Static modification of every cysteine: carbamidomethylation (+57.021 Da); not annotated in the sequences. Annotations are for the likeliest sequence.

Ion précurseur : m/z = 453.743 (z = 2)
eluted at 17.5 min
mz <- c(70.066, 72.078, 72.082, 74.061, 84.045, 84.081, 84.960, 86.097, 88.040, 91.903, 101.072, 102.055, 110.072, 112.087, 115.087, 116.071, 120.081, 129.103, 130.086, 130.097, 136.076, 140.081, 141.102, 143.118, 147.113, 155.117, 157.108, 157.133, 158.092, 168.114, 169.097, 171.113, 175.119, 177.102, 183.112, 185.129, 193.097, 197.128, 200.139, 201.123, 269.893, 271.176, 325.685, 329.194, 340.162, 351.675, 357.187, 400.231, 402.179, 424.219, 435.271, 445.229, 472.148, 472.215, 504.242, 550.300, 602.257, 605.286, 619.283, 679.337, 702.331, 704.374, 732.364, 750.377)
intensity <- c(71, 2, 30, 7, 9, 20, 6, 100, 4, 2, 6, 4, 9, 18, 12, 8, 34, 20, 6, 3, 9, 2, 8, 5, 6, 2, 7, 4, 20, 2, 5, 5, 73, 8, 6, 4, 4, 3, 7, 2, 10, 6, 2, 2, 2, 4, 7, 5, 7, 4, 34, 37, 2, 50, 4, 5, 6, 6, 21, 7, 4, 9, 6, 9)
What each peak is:
- y_1, 175.119
- y_3, 435.271
- y_4, 550.300
- y_5, 679.337
- y_6, 750.377
- b_3, 357.187
- b_4, 472.215
- b_5, 619.283
- b_6, 732.364
- y_1-H2O, 157.108
- y_1-NH3, 158.092
- y_2-NH3, 271.176
- b_3-NH3, 340.162
- b_5-NH3, 602.257
- a_3, 329.194
- a_6, 704.374
- p-NH3^2, 445.229
- imm. E-H2O, 84.045
- imm. L/I, 86.097
- imm. D, 88.040
- imm. E, 102.055
- imm. R-NH3, 112.087
- imm. F, 120.081
Match: RAEDFLR
ID confidence: confident, 99%
Elemental formula: C39H63N13O12; From protein: Voltage-dependent P/Q-type calcium channel subunit alpha-1A (CACNA1A, O00555); Protein's organism: Homo sapiens; Observed mass: 905.471 Da; Order not fixed by the main ion series: none

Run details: Digestion of the proteins employed trypsin. How were the spectra acquired? On Q Exactive HF, using HCD.